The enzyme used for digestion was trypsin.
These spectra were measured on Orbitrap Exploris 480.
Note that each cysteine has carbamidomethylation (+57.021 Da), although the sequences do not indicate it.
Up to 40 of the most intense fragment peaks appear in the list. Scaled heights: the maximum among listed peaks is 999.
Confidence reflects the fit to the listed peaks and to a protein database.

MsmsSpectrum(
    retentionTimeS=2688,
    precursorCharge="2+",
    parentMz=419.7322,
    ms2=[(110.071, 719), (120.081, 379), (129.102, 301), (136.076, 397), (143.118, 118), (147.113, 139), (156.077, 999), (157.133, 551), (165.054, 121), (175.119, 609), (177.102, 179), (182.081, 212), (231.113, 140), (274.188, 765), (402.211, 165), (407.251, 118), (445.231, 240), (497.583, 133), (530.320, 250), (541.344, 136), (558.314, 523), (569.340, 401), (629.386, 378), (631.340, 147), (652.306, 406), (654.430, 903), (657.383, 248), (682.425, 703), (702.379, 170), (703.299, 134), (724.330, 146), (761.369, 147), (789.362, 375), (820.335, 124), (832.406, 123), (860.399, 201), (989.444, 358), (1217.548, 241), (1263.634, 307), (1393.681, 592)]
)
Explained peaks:
110.071  H immonium
136.076  Y immonium
143.118  a2
182.081  y1
445.231  b4
530.320  a5
558.314  b5
629.386  a6
657.383  b6
Peptide: GLHHLVY - 35%
Neutral mass: 837.450 Da